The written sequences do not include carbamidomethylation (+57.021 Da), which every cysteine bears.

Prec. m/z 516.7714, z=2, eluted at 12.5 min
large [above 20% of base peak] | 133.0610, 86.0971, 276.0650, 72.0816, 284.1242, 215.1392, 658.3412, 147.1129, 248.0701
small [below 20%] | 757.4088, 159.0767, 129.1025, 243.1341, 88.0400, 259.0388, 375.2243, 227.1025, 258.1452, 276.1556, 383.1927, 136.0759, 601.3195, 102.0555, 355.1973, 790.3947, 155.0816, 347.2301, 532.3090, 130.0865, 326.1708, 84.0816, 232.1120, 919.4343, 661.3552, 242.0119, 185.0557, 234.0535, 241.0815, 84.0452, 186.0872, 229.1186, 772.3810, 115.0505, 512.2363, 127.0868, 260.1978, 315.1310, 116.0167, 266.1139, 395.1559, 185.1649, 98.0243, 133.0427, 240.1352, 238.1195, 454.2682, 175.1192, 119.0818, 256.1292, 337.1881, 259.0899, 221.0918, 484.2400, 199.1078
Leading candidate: LEEEGQSLK (prob. 0.99)
Calculated mass: 1031.5135 Da | Precursor mass error: +14.3 ppm | Bond coverage: 7 of 8 | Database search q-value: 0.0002 | Organism: Felis catus | Measured neutral mass: 1031.528 Da | Order taken from the database: G5-Q6
What each peak is: y1 +K = 147.11, y2 +L = 260.20, y3 +S = 347.23, y5 +GQ = 532.31, y6 +E = 661.36, y7 +E = 790.39, y8 +E = 919.43, b2 +LE = 243.13, y1-H2O = 129.10, y1-NH3 = 130.09, y5-NH3++ = 258.15, y7-H2O = 772.38, a2 = 215.14, EGQ internal = 315.13, immonium E-H2O = 84.05, immonium K-NH3 = 84.08, immonium L/I = 86.10, immonium E = 102.06
Probably co-isolated: DCVGPEVEK (2+, m/z 516.73): b2 = 276.07, y2 = 276.16, y3 = 375.22, y5 = 601.32, y6 = 658.34, y7 = 757.41

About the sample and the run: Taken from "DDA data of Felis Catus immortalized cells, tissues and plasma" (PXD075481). This sample is of Felis catus origin. Tissue homogenized in 8 M urea, reduced (TCEP), alkylated (iodoacetamide), trypsin digested, C18 cleaned; nanoLC DDA on Q Exactive HF, mostly 4 h gradients, three replicate runs per tissue. Recorded for this sample: material: brain tissue; health: healthy. Peptides were generated by digestion with trypsin. Mass spectrometer Q Exactive HF, fragmentation HCD.